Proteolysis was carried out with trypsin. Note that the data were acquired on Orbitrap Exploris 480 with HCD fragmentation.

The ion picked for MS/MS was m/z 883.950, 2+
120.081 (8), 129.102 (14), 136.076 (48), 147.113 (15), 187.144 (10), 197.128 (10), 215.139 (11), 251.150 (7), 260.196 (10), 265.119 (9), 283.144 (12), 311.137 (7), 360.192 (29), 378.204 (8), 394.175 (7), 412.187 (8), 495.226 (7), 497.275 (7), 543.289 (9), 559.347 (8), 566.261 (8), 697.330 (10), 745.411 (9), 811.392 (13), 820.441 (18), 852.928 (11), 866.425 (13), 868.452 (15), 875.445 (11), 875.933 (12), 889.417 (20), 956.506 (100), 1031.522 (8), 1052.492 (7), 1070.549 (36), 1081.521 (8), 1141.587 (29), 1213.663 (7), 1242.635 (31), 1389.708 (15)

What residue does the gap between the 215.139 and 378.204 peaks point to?
The observed gap, 163.065, agrees with the residue mass of tyrosine (Y), 163.063.

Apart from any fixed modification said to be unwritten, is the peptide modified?
No.

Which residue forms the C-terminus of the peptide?
Lysine, i.e. K.

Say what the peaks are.
147.113  y1
260.196  y2
559.347  y5
745.411  y7
956.506  y9
1070.549  y10
1141.587  y11
1242.635  y12
1389.708  y13
215.139  b2
378.204  b3
811.392  b7
129.102  y1-18
197.128  b2-18
360.192  b3-18
187.144  a2
875.445  parent-17^2+
265.119  int TY
283.144  int YF-28
311.137  int YF
394.175  int TYF-18
412.187  int TYF
120.081  F immonium
136.076  Y immonium

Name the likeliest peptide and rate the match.
ITYFTANPNGEAEVIK, probability 99%